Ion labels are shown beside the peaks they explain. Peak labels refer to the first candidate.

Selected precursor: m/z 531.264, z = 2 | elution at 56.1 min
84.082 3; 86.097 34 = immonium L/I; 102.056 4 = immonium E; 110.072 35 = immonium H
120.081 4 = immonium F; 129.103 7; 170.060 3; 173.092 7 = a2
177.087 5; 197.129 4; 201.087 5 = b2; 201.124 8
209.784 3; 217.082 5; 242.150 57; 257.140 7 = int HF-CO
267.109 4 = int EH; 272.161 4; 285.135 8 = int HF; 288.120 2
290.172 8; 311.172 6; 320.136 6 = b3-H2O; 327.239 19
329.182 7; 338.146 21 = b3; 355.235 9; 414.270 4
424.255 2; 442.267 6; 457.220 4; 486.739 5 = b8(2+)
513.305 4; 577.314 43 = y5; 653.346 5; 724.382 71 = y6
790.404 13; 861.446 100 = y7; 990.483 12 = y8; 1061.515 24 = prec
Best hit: AEHFSMIRA
Estimated probability: 0.99
Modified residues: none; Elemental formula: C46H72N14O13S; Theoretical neutral mass: 1060.5124 Da; Matched intensity: 68%; Cleavages seen: 5 of 8; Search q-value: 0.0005; Neutral mass: 1060.513 Da; Order taken from the database: S5-R8

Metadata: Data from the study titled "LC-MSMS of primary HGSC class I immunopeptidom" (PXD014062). The sample was sourced from Homo sapiens. Experimental condition: material: ovarian tumor tissue; clinical group: high-grade serous ovarian carcinoma; extract: MHC class I immunoprecipitated peptides (W6/32). Data were acquired on peptides that had not been treated with a protease. The spectra were recorded on Q Exactive HF.